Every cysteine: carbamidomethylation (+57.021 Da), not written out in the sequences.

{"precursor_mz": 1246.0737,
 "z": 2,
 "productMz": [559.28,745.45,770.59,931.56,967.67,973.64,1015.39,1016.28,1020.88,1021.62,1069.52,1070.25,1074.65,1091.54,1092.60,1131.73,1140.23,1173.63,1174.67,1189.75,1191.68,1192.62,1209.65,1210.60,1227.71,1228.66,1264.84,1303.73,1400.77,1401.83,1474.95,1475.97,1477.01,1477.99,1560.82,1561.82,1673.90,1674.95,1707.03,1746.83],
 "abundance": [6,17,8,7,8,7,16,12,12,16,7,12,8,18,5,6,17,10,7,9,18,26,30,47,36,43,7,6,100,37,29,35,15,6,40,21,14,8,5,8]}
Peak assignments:
559.28,y5
745.45,y6 +W
973.64,y8 +DI
1303.73,y11 +NSE
1400.77,y12 +P
1560.82,y13 +C
1673.90,y14 +L
1140.23,y19 2+
931.56,b8
1091.54,b9 +C
1746.83,b15
1189.75,y10 or y20 2+
1092.60,b9 isotope
1401.83,y12 isotope
1561.82,y13 isotope
1674.95,y14 isotope
Top hit: LVMQGCELCPNSEDIWLEAAR, probability 0.99
Modifications: only the fixed ones
Monoisotopic mass: 2490.1342 Da
Bond coverage: 8 of 20
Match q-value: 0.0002
Protein match: PRP1 splicing factor N-terminal domain-containing protein (CHLRE_14g633650v5, A0A2K3CYX5)
Protein positions: 325-345
Observed mass: 2490.133 Da
Stretches of unproven order: L1-V2, M3-E7, N11-E13, D14-I15, L17-R21

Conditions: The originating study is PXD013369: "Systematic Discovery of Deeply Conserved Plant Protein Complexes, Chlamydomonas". Source organism: Chlamydomonas reinhardtii. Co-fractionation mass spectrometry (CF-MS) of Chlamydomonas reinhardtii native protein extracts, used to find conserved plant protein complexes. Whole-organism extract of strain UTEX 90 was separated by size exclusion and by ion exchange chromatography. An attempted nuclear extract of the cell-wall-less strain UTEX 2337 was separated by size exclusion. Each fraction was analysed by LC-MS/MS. Sample conditions: run type: fraction series; strain: UTEX 2337 (cell wall-less); material: whole cells; extract: nuclear extract (CelLytic PN kit); method: size exclusion fractionation (BioSep-SEC-s4000), Orbitrap Fusion; fraction: 27. The enzyme used for digestion was trypsin. Fragment masses are of low resolution, good to about 0.5 m/z.